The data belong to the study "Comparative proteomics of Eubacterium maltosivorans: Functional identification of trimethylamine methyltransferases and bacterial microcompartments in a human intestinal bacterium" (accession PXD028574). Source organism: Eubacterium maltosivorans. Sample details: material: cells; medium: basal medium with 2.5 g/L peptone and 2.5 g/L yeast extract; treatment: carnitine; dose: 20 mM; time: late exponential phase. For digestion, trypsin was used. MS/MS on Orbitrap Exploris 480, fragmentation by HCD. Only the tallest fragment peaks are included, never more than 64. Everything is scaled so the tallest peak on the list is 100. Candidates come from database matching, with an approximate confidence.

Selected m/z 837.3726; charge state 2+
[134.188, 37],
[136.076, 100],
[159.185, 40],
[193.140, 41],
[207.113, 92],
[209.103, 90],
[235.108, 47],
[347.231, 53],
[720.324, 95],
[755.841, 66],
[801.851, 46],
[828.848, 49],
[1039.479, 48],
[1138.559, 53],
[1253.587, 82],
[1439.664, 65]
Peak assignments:
- 1039.479: y8
- 1138.559: y9
- 1253.587: y10
- 1439.664: y12
- 720.324: y12^2+
- 755.841: y13^2+
- 235.108: b2
- 207.113: a2
- 828.848: p-NH3^2+
- 136.076: imm(Y)
Leading candidate: YAGEDVTYRDNNEK
Estimated probability: 0.90
Chemical formula: C70H104N20O28
Error: -1.3 ppm
Share of listed intensity explained: 69%
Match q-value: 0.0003
From protein: dITP/XTP pyrophosphatase (CPZ25_017590, A0A4P9CD66)
Position in protein: 91-104
Precursor neutral mass: 1672.731 Da
Order taken from the database: G3-E4, T7-K14